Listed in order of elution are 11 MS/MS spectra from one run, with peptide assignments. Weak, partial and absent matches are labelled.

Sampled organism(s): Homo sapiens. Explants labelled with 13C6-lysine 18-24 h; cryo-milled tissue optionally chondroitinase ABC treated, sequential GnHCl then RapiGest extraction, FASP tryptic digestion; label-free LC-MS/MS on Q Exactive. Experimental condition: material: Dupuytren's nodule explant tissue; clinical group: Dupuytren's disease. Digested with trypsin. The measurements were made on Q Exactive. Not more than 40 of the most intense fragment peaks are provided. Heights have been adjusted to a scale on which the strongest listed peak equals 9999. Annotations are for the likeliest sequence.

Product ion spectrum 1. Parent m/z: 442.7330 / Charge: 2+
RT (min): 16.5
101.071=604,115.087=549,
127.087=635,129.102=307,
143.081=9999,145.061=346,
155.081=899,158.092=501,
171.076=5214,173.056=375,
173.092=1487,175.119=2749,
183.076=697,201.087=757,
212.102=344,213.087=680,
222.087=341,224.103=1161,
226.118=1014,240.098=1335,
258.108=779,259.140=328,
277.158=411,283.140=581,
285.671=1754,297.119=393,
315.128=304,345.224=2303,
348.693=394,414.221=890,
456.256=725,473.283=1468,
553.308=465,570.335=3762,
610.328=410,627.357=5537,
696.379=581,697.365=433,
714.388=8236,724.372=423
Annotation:
  175.12 y1
  345.22 y3
  473.28 y4
  570.34 y5
  285.67 y5 2+
  627.36 y6
  714.39 y7
  414.22 y8 2+
  171.08 b2
  258.11 b3
  315.13 b4
  158.09 y1-NH3
  456.26 y4-NH3
  553.31 y5-NH3
  277.16 y5-NH3 2+
  610.33 y6-NH3
  696.38 y7-H2O
  697.37 y7-NH3
  348.69 y7-H2O 2+
  240.10 b3-H2O
  297.12 b4-H2O
  143.08 a2
  127.09 int(GP-CO)
  145.06 int(SG)
  155.08 int(GP)
  173.09 int(P(ox)S-CO)
  183.08 int(P(ox)S-H2O)
  201.09 int(P(ox)S)
  226.12 int(PQ)
  283.14 int(GPQ)
  101.07 imm. Q
Sequences that fit: {"GP(ox)SGPQGIR": 0.90}
Modified residues: oxidation on P2; Calculated mass: 883.4512 Da; Error: +0.3 ppm; Matched intensity: 93%; Backbone bonds with an ion: 7 of 8; From protein: Collagen alpha-2(I) chain (COL1A2, P08123); Taxon: Homo sapiens; Precursor neutral mass: 883.451 Da

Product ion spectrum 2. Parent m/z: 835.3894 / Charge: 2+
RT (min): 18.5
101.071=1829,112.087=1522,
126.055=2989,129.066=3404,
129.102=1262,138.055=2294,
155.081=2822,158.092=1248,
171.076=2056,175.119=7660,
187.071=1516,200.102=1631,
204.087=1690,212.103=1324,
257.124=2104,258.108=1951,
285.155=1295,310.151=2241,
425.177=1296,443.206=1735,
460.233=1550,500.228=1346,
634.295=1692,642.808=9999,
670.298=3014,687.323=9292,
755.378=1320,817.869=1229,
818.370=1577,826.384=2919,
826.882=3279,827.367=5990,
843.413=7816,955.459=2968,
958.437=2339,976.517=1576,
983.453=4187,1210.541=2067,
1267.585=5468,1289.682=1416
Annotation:
  175.12 y1
  460.23 y4
  687.32 y7
  843.41 y9
  958.44 y10
  642.81 y13 2+
  129.07 b2
  200.10 b3
  257.12 b4
  827.37 b9
  983.45 b11
  1210.54 b14
  158.09 y1-NH3
  443.21 y4-NH3
  500.23 y5-NH3
  670.30 y7-NH3
  1267.59 y13-NH3
  634.30 y13-NH3 2+
  101.07 a2
  955.46 a11
  826.38 precursor-H2O 2+
  826.88 precursor-NH3 2+
  155.08 int(GP)
  171.08 int(P(ox)G)
  187.07 int(GE)
  212.10 int(GGP)
  258.11 int(AGE)
  112.09 imm. R-NH3
Sequences that fit: {"GAAGEP(ox)GRDGVP(ox)GGPGMR": 0.70}
Precursor neutral mass: 1668.764 Da

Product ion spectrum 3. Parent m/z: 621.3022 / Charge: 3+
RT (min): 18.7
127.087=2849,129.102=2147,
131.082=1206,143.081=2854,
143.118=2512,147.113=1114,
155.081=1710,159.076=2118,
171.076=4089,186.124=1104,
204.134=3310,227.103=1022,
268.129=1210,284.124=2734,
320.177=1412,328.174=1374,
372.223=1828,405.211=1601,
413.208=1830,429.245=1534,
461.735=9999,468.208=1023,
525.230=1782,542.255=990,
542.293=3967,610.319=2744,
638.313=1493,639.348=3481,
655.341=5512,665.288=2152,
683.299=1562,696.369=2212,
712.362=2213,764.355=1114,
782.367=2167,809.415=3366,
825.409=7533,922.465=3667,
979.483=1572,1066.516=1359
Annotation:
  147.11 y1
  204.13 y2
  372.22 y4
  429.25 y5
  542.29 y6
  655.34 y7
  328.17 y7 2+
  712.36 y8
  825.41 y9
  413.21 y9 2+
  922.47 y10
  461.74 y10 2+
  979.48 y11
  1066.52 y12
  159.08 b2
  683.30 b8
  129.10 y1-H2O
  186.12 y2-H2O
  638.31 y7-NH3
  665.29 b8-H2O
  131.08 a2
  127.09 int(GP-CO)
  143.08 int(GP(ox)-CO)
  155.08 int(GP)
  171.08 int(GP(ox))
  227.10 int(P(ox)P(ox))
  268.13 int(P(ox)GP)
  284.12 int(GP(ox)P(ox))
  468.21 int(P(ox)P(ox)GPS)
  525.23 int(P(ox)P(ox)GPSG)
Sequences that fit: {"TGP(ox)P(ox)GPSGISGPP(ox)GP(ox)P(ox)GPAGK": 0.30, "TGPP(ox)GP(ox)SGISGPP(ox)GP(ox)P(ox)GPAGK": 0.30}
The fragments leave the site open.
Precursor neutral mass: 1860.885 Da

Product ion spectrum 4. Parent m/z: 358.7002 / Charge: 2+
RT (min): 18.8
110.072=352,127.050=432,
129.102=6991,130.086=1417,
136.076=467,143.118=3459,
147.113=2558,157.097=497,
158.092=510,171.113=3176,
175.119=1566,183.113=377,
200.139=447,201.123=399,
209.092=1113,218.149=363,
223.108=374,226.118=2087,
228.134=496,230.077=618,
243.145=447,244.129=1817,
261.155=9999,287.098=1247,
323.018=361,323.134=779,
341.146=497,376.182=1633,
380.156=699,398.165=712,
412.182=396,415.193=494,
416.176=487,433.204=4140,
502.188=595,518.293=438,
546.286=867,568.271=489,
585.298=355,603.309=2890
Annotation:
  147.11 y1
  261.16 y2
  376.18 y3
  433.20 y4
  546.29 y5
  603.31 y6
  171.11 b2
  129.10 y1-H2O
  130.09 y1-NH3
  243.15 y2-H2O
  244.13 y2-NH3
  415.19 y4-H2O
  416.18 y4-NH3
  143.12 a2
  228.13 int(GLG)
  230.08 int(N(deam)N)
  287.10 int(GN(deam)N)
Sequences that fit: {"LGLGN(deam)NK": 0.98}
Modified residues: deamidation on N5; Calculated mass: 715.3865 Da; Error: -0.8 ppm; Matched intensity: 75%; Backbone bonds with an ion: 6 of 6; From protein: Asporin (ASPN, Q9BXN1); Taxon: Homo sapiens; Precursor neutral mass: 715.386 Da

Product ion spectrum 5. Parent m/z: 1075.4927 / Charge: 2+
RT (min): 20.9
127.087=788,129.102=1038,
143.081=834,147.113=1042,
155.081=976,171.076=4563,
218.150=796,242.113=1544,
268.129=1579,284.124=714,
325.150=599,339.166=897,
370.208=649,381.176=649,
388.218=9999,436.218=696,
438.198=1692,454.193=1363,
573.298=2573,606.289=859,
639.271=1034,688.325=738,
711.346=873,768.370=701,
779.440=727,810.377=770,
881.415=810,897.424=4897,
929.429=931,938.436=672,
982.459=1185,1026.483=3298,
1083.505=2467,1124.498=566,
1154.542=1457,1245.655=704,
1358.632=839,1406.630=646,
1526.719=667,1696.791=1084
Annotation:
  147.11 y1
  218.15 y2
  388.22 y4
  573.30 y6
  688.33 y7
  929.43 y10
  1026.48 y11
  1083.51 y12
  1154.54 y13
  1358.63 y15
  1526.72 y17
  1696.79 y19
  897.42 y20 2+
  982.46 y22 2+
  454.19 b5
  1124.50 b13
  129.10 y1-H2O
  370.21 y4-H2O
  127.09 int(GP-CO)
  143.08 int(P(ox)G-CO)
  155.08 int(GP)
  171.08 int(P(ox)G)
  242.11 int(QP(ox))
  268.13 int(P(ox)GP)
  325.15 int(GPP(ox)G)
  339.17 int(P(ox)GPA)
  381.18 int(P(ox)GPP(ox))
  436.22 int(PP(ox)GPA)
  438.20 int(P(ox)GPP(ox)G)
Sequences that fit: {"GEP(ox)GPP(ox)GPAGFAGPP(ox)GADGQP(ox)GAK": 0.70}
Precursor neutral mass: 2148.971 Da

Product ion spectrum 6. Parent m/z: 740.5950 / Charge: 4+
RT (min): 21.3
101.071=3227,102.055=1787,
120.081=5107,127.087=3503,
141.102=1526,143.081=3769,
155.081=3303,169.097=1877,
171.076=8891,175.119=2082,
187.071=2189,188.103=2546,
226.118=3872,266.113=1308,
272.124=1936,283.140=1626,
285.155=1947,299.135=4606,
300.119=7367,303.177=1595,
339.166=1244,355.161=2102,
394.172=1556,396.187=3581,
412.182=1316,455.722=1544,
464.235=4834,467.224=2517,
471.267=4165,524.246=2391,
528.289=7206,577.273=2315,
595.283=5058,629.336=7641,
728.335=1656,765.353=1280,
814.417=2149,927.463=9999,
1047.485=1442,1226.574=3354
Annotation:
  175.12 y1
  303.18 y3
  471.27 y5
  528.29 y6
  629.34 y7
  814.42 y9
  927.46 y10
  464.24 y10 2+
  1226.57 y13
  155.08 b2
  396.19 b5
  467.22 b6
  524.25 b7
  595.28 b8
  765.35 b10
  1047.49 b13
  455.72 y10-NH3 2+
  577.27 b8-H2O
  127.09 a2
  141.10 int(PA-CO)
  143.08 int(AA)
  169.10 int(PA)
  171.08 int(P(ox)G)
  187.07 int(GE)
  226.12 int(PQ)
  283.14 int(GPQ)
  299.14 int(P(ox)GQ)
  300.12 int(GEP(ox))
  339.17 int(PP(ox)GA)
  355.16 int(PAGE)
  101.07 imm. Q
  102.06 imm. E
  120.08 imm. F
Sequences that fit: {"GPP(ox)GAAGAP(ox)GPQGFQGPAGEP(ox)GEP(ox)GQTGPAGAR": 0.35}
Precursor neutral mass: 2958.351 Da

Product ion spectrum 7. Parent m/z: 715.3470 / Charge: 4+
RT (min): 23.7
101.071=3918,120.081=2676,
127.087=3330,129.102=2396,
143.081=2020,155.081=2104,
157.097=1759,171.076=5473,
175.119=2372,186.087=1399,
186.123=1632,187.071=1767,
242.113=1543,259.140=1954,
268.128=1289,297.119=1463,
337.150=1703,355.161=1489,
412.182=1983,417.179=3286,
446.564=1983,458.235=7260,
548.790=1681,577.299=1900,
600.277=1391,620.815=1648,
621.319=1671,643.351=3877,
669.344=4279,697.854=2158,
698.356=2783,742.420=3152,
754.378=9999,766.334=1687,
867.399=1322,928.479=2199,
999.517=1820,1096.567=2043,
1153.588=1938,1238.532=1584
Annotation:
  175.12 y1
  458.24 y4
  643.35 y6
  742.42 y7
  928.48 y9
  999.52 y10
  1096.57 y11
  548.79 y11 2+
  1153.59 y12
  577.30 y12 2+
  620.82 y13 2+
  669.34 y14 2+
  446.56 y14 3+
  697.85 y15 2+
  754.38 y16 2+
  187.07 b2
  1238.53 b13
  297.12 b3-H2O
  127.09 int(GP-CO)
  129.10 int(VG-CO)
  143.08 int(P(ox)G-CO)
  155.08 int(GP)
  157.10 int(VG)
  171.08 int(P(ox)G)
  186.09 int(QG)
  186.12 int(GK)
  242.11 int(GPS)
  268.13 int(GPP(ox))
  355.16 int(P(ox)GPS)
  412.18 int(EQGP)
  600.28 int(PP(ox)GFQG)
  101.07 imm. Q
  120.08 imm. F
  621.32 y13 2+ isotope
  698.36 y15 2+ isotope
Sequences that fit: {"GEQGPP(ox)GPP(ox)GFQGLP(ox)GPSGPAGEVGKPGER": 0.30}
Precursor neutral mass: 2857.359 Da

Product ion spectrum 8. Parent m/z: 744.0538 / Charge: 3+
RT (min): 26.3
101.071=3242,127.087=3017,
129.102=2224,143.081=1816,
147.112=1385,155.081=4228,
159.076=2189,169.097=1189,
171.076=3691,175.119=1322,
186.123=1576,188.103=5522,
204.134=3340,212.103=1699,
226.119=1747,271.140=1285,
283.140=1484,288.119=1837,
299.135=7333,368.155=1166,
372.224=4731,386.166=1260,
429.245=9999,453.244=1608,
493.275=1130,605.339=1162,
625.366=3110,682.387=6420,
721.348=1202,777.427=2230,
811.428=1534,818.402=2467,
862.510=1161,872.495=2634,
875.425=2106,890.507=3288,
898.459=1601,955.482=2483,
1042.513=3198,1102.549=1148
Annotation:
  147.11 y1
  204.13 y2
  372.22 y4
  429.25 y5
  625.37 y7
  682.39 y8
  811.43 y9
  898.46 y10
  955.48 y11
  1042.51 y12
  155.08 b2
  493.28 b6
  777.43 b10
  890.51 b11
  129.10 y1-H2O
  186.12 y2-H2O
  872.50 b11-H2O
  127.09 a2
  862.51 a11
  143.08 int(P(ox)G-CO)
  169.10 int(PA)
  171.08 int(P(ox)G)
  226.12 int(GPA)
  283.14 int(GPAG)
  299.14 int(P(ox)GQ)
  386.17 int(P(ox)GQS)
  453.24 int(PAGGIG)
  101.07 imm. Q
Sequences that fit: {"GPLGPAGGIGLP(ox)GQSGSEGPVGPAGK": 0.70}
Precursor neutral mass: 2229.140 Da

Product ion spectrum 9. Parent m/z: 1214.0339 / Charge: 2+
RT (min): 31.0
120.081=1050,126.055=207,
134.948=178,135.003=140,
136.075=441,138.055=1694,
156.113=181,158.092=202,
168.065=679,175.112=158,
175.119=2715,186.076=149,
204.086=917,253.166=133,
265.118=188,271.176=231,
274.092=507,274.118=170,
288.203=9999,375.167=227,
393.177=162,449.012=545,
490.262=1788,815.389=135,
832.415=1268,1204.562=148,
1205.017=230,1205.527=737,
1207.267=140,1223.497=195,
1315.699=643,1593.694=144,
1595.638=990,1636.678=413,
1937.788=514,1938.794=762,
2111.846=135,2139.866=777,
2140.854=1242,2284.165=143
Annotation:
  175.12 y1
  288.20 y2
  490.26 y4
  832.42 y7
  1204.56 y10
  393.18 b4
  1223.50 b11
  1595.64 b14
  1937.79 b17
  2139.87 b19
  158.09 y1-NH3
  271.18 y2-NH3
  815.39 y7-NH3
  1636.68 y14-NH3
  274.12 b3-H2O
  375.17 b4-H2O
  2111.85 a19
  1205.02 precursor-H2O 2+
  265.12 int(TY)
  120.08 imm. F
  136.08 imm. Y
  1938.79 b17 isotope
  2140.85 b19 isotope
Sequences that fit: {"GSFTYFAPSNEAWDNLDSDIR with a sodium ion in place of a proton (+21.982 Da) (unlocalised)": 0.40}
Precursor neutral mass: 2426.053 Da

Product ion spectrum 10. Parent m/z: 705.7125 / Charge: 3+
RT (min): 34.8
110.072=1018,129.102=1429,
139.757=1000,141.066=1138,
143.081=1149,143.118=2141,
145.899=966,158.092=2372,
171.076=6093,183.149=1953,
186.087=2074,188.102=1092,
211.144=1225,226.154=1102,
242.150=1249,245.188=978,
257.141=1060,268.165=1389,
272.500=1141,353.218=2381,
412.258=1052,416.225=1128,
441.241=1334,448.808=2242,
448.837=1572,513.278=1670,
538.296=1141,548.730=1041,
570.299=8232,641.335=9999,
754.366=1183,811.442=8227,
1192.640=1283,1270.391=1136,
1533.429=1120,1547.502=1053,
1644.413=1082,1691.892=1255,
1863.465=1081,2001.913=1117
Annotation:
  416.23 y4
  513.28 y5
  257.14 y5 2+
  570.30 y6
  641.34 y7
  811.44 y9
  158.09 y1-NH3
  143.12 a2
  143.08 int(P(ox)G-CO)
  171.08 int(P(ox)G)
  183.15 int(PL-CO)
  211.14 int(PL)
  242.15 int(GIA)
  268.17 int(GPL)
Sequences that fit: {"GLP(ox)GVAGAVGEP(ox)GPLGIAGPP(ox)GAR": 0.30, "GLPGVAGAVGEP(ox)GP(ox)LGIAGPP(ox)GAR": 0.05}
The fragments leave the site open.
Precursor neutral mass: 2114.116 Da

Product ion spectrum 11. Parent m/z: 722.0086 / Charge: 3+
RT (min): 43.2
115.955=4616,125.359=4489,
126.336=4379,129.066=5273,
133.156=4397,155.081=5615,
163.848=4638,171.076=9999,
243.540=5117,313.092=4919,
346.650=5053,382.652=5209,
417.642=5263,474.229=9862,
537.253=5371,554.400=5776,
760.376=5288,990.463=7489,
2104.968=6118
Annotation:
  474.23 y4
  537.25 y10 2+
  129.07 b2
  990.46 b13
Sequences that fit: {"GAAGPP(ox)GPP(ox)GAAGTP(ox)GLQGMP(ox)GER": 0.30}
Precursor neutral mass: 2163.004 Da